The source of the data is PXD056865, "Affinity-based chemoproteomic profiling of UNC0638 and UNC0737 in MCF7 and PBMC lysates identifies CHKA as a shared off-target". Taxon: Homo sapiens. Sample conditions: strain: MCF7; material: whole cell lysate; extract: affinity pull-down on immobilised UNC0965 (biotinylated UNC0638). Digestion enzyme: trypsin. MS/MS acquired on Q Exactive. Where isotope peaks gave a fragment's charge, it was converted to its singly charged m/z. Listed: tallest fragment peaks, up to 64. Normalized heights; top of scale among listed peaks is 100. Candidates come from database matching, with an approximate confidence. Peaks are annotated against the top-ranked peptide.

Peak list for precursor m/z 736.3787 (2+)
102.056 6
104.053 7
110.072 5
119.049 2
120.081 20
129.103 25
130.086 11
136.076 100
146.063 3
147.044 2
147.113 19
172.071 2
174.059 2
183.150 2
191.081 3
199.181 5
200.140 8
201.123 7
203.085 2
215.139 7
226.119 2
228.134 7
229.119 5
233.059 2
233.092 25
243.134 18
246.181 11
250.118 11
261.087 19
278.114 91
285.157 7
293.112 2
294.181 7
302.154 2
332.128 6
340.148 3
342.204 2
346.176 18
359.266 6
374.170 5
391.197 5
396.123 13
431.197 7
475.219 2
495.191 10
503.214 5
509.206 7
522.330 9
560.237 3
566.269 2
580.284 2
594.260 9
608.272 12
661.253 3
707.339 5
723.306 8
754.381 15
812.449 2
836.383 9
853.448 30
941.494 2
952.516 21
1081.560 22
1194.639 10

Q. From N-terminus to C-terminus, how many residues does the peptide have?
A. Number of residues: 12.

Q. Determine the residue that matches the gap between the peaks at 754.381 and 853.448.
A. That is a gap of 99.067, so it matches valine (V) (residue mass 99.068).

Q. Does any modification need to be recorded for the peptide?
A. No.

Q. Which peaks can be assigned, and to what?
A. 147.113 y1; 246.181 y2; 359.266 y3; 522.330 y4; 754.381 y6; 853.448 y7; 952.516 y8; 1081.560 y9; 1194.639 y10; 278.114 b2; 391.197 b3; 129.103 y1-H2O; 130.086 y1-NH3; 261.087 b2-NH3; 374.170 b3-NH3; 503.214 b4-NH3; 250.118 a2; 200.140 internal-NI-CO; 201.123 internal-EV-CO; 203.085 internal-VC; 215.139 internal-IE-CO; 228.134 internal-NI; 229.119 internal-EV; 233.059 internal-CE; 243.134 internal-IE; 293.112 internal-EY; 302.154 internal-VVC; 332.128 internal-VCE; 342.204 internal-IEV; 396.123 internal-CEY; 431.197 internal-EVVC; 495.191 internal-VCEY; 509.206 internal-CEYI; 102.056 Imm-E; 136.076 Imm-Y

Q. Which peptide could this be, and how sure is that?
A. YNIEVVCEYIVK, firm

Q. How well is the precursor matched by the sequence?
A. The calculated m/z comes out at 736.3787, for an error of 0.0 ppm.

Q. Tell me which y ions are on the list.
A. y1, y2, y3, y4, y6, y7, y8, y9 and y10.